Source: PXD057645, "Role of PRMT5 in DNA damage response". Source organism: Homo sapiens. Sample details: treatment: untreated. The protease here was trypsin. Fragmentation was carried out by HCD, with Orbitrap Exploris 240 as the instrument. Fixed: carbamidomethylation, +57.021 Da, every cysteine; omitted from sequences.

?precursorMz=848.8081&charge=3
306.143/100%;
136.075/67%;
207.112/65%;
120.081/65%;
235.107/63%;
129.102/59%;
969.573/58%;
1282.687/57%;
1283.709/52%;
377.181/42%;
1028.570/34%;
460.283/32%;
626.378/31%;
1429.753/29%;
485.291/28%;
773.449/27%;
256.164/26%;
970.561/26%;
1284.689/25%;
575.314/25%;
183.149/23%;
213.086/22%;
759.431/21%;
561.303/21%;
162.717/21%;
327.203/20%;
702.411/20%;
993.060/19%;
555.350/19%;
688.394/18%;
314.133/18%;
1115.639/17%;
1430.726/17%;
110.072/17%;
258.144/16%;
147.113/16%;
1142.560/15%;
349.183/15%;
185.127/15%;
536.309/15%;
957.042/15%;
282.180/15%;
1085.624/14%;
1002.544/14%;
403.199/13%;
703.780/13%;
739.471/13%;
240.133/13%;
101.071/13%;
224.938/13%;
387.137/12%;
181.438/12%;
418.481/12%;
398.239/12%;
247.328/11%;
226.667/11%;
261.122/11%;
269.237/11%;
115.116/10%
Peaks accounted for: F immonium at 120.08, y1-H2O at 129.10, Y immonium at 136.08, y1 at 147.11, int. AL at 185.13, a2 at 207.11, int. PD at 213.09, b2 at 235.11, int. EK-H2O at 240.13, int. AAL at 256.16, int. EK at 258.14, int. PLA at 282.18, b3 at 306.14, int. PDT at 314.13, int. AALA at 327.20, a4 at 349.18, b4 at 377.18, y4 at 460.28, y9^2 at 485.29, b6 at 561.30, y5 at 575.31, y6 at 688.39, y7 at 759.43, y17^2 at 957.04, y9 at 969.57, b10 at 1002.54, b11 at 1115.64, y12 at 1282.69, y13 at 1429.75
Interpretation: AYAALAALEKLFPDTPLALDANKK, high
Calculated mass: 2543.3999 Da | Bond coverage: 14 of 23 | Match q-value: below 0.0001 | Protein match: Interleukin enhancer-binding factor 3 (ILF3, Q12906) | Taxon: Homo sapiens